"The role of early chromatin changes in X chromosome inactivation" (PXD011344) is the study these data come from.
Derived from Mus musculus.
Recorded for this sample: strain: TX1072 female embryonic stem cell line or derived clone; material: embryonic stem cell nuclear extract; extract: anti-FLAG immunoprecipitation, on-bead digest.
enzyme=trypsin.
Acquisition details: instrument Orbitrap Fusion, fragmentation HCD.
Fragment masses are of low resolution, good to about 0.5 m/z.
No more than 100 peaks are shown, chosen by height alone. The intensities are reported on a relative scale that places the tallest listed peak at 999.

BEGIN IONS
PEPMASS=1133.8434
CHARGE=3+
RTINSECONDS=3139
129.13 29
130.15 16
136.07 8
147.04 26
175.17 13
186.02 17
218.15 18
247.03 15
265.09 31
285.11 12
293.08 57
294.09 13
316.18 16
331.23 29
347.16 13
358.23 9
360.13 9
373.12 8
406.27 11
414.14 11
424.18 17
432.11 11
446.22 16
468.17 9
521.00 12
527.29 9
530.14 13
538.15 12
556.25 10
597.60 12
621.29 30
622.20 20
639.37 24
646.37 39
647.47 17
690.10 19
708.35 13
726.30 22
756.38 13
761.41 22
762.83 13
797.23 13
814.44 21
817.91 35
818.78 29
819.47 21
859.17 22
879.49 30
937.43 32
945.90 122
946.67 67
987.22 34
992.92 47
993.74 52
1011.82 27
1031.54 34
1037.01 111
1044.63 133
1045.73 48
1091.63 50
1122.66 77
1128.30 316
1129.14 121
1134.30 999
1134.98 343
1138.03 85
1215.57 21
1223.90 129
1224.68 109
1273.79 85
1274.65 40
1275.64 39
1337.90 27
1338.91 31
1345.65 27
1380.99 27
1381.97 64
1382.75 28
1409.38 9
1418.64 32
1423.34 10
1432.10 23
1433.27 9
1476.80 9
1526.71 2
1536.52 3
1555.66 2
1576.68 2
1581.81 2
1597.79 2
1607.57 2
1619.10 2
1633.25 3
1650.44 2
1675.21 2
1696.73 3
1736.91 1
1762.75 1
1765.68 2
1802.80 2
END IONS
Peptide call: EYMNTSEVSSGKPVSSHCDSPSSIEDSLDLAK (99%)
PTMs: none
Elemental formula: C140H223N37O57S2
Explained intensity: 19%
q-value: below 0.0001
Fragment ions: 129.13 -> y1-H2O | 136.07 -> immonium Y | 147.04 -> y1 | 218.15 -> y2 | 265.09 -> a2 | 293.08 -> b2 | 331.23 -> y3 | 406.27 -> b3-H2O | 424.18 -> b3 | 446.22 -> y4 | 538.15 -> b4 | 621.29 -> b5-H2O | 639.37 -> b5 | 646.37 -> y6 | 647.47 -> y6 isotope | 708.35 -> b6-H2O | 726.30 -> b6 | 761.41 -> y7 | 859.17 -> y16++ | 945.90 -> y18++ | 992.92 -> y29+++ | 1223.90 -> y24++ | 1337.90 -> y26++ | 1380.99 -> y27++ | 1476.80 -> y14